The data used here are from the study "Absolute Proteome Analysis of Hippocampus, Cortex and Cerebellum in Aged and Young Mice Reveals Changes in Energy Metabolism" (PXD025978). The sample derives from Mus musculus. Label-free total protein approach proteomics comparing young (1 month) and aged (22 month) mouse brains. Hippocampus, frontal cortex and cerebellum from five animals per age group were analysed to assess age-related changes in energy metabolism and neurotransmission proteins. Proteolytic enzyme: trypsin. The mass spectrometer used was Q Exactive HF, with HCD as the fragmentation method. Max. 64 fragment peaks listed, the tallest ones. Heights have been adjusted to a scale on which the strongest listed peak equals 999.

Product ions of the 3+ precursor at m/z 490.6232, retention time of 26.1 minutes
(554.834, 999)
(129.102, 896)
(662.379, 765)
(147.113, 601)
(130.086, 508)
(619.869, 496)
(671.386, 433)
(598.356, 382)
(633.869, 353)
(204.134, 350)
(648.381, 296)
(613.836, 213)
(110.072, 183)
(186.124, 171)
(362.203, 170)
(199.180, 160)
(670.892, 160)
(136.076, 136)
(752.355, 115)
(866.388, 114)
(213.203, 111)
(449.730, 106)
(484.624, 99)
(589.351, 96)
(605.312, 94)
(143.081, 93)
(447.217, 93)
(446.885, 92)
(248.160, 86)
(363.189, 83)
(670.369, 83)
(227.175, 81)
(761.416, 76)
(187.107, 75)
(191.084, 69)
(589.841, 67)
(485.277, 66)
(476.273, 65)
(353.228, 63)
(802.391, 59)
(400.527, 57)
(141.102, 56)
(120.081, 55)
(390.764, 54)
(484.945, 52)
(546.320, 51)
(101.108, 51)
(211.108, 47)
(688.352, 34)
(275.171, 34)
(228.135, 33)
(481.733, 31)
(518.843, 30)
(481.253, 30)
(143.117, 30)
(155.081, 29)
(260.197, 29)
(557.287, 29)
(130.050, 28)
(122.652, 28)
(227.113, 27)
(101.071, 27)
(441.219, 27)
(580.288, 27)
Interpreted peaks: 147.113 is y_1, 204.134 is y_2, 275.171 is y_3, 362.203 is y_4, 227.175 is b_2, 390.764 is b_6^2, 554.834 is b_10^2, 598.356 is b_11^2, 633.869 is b_12^2, 662.379 is b_13^2, 129.102 is y_1-18, 130.086 is y_1-17, 186.124 is y_2-18, 187.107 is y_2-17, 557.287 is y_11-17^2, 613.836 is y_12-17^2, 546.320 is b_10-17^2, 589.841 is b_11-17^2, 199.180 is a_2, 484.624 is parent-18^3, 484.945 is parent-17^3, 143.081 is AA internal, 101.071 is imm Q, 101.108 is imm K, 485.277 is parent-17^3 13C
Top candidate: LLLQRRAAADSAGK (90%)
Mods: none
Molecular formula: C62H112N22O19
Calculated monoisotopic mass: 1468.8474 Da
Error: +0.2 ppm
Matched intensity: 63%
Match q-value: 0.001
Taxon: Mus musculus